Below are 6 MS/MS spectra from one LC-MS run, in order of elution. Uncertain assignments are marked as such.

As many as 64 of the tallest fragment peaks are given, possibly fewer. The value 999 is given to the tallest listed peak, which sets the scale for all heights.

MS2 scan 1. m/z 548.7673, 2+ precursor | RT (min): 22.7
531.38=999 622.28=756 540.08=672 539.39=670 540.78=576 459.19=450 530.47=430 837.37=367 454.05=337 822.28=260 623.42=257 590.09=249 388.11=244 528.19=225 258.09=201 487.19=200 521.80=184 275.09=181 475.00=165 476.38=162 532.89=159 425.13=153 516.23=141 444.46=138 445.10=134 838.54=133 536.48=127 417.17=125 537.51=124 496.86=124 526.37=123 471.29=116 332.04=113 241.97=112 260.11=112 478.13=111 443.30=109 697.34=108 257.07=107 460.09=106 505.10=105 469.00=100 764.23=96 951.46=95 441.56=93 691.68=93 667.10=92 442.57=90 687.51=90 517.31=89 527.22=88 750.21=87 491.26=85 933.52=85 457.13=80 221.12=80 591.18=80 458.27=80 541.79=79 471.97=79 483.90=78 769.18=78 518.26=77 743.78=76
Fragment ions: y5 = 622.28; parent-H2O++ = 540.08; y4 = 459.19; y7 = 837.37; b8 = 822.28; y5 isotope = 623.42; y3 = 388.11; y2-NH3 = 258.09; y2 = 275.09; y7 isotope = 838.54; b3-H2O = 241.97; b3 = 260.11; y2-H2O = 257.07; y4 isotope = 460.09; y6 = 750.21; y9++ = 491.26; b5-H2O = 457.13
Assignment: N[Deamidated]GSSQYAIQK
Probability correct: 0.98

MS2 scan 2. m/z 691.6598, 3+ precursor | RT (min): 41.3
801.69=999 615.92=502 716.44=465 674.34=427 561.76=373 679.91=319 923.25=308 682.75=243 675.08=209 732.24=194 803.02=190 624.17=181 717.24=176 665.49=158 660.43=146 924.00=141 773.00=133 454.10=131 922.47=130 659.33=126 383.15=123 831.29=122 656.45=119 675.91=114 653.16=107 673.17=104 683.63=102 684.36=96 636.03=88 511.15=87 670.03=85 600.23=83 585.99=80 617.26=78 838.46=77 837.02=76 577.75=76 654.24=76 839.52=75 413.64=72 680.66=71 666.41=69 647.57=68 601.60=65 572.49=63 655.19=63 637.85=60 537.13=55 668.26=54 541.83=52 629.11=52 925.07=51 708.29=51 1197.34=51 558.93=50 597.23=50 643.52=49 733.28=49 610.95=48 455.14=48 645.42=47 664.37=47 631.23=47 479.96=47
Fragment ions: y15++ = 801.69; y11++ or y18+++ = 615.92; y13++ = 716.44; y18++ = 923.25; b13++ or b7-H2O = 624.17; y14++ = 773.00; b5-H2O = 454.10; y12++ = 659.33; b4-H2O = 383.15; b6-H2O = 511.15; y16++ = 837.02; y10++ = 572.49
Assignment: EVN[Deamidated]GAGINSSFAVHQDVDGR
Probability correct: 0.95

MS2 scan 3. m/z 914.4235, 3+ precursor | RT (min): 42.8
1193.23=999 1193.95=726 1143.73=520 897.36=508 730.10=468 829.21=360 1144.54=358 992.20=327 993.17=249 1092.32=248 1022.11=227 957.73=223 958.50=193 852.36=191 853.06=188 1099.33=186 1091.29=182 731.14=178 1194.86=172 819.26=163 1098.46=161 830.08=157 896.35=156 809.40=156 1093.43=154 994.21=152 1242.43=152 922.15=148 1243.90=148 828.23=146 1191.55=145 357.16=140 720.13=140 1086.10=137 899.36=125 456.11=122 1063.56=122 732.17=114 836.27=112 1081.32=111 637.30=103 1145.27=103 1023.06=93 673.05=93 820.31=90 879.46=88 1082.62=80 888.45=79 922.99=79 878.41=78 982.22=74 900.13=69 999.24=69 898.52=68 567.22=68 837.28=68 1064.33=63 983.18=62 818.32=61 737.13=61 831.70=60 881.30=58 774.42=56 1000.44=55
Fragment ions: y21++ = 1193.23; y20++ = 1143.73; y12++ = 730.10; y22+++ = 829.21; y18++ = 1022.11; y17++ = 957.73; y7 = 852.36; b20++ = 1091.29; y22++ = 1242.43; y16++ = 922.15; b8 = 828.23; b4 = 357.16; y19++ = 1086.10; b9 = 899.36; b5 = 456.11
Assignment: DAAVVDQEAPEASGEKYEYQAEVSR
Probability correct: 0.99

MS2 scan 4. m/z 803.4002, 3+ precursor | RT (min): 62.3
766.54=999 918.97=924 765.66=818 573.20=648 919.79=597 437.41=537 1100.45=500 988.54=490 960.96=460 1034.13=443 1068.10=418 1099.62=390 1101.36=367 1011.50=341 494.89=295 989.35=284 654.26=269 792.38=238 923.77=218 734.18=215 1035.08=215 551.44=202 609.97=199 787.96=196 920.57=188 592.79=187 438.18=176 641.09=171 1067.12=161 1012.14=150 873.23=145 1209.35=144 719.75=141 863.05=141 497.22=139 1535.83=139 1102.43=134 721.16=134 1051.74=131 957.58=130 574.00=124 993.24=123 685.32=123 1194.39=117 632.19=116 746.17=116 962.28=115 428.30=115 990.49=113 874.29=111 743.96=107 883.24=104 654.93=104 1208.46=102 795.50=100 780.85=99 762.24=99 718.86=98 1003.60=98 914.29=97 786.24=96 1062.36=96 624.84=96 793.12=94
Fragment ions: y20+++ = 765.66; y7++ = 437.41; y8 = 988.54; y17++ = 960.96; y18++ = 1034.13; y19++ = 1099.62; y8++ = 494.89; y8 isotope = 989.35; b12++ = 654.26; y9++ = 551.44; b14 = 1535.83; b9 = 993.24; y13++ = 743.96; b11 = 1208.46
Assignment: LPMFGC[Carbamidomethyl]TDASQVLN[Deamidated]ELQEVKK
Probability correct: 0.60
Next best: LPMFGC[Carbamidomethyl]TDASQVLNELQ[Deamidated]EVKK (prob. 0.25)

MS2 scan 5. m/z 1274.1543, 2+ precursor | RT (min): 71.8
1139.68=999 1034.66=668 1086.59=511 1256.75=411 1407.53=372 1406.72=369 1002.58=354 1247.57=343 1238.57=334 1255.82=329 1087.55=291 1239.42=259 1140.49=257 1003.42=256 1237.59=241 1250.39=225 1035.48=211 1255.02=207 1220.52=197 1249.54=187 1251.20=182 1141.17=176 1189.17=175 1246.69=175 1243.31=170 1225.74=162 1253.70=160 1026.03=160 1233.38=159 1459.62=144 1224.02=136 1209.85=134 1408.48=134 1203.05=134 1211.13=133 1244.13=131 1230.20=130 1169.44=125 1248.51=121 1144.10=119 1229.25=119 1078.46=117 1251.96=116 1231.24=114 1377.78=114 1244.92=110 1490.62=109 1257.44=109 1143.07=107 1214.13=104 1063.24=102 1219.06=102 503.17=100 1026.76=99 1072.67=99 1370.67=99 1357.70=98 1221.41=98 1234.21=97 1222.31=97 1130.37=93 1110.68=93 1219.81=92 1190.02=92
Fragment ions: y19++ = 1086.59; y11 = 1249.54; b10 = 1169.44; y12 = 1377.78; y13 = 1490.62; y20++ = 1143.07
Assignment: NFLPGYHQVIQGEWNVAAIAYR via the M+1 peak
Probability correct: 0.60

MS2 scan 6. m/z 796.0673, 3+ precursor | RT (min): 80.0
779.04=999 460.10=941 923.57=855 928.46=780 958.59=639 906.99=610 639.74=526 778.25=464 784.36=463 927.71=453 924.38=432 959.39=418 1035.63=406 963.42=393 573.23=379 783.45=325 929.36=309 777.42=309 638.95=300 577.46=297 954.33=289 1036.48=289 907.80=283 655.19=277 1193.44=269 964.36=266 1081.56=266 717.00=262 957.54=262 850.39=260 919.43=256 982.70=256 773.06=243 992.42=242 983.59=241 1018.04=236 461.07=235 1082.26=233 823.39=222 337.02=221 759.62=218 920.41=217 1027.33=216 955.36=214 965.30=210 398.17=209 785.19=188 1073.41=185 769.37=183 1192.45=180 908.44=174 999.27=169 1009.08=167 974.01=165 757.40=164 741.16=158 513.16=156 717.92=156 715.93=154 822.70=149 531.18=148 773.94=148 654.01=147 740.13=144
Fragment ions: y4 = 460.10; y16++ = 928.46; b16++ = 906.99; y18++ = 1035.63; b17++ = 963.42; y5 = 573.23; b14-H2O++ = 777.42; b9 = 954.33; b15++ = 850.39; y17++ or b18++ = 992.42; y4 isotope = 461.07; b9 isotope = 955.36; b7 = 741.16; b5-H2O = 513.16; y14++ = 822.70; b5 = 531.18
Assignment: DTVSQPINVTC[Carbamidomethyl]EVQQLLGNNR via the M+1 peak
Probability correct: 0.90

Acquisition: Cleaved with trypsin. MS/MS fragmentation: CID. Fragments were measured at unit resolution, so match them within 0.5 m/z.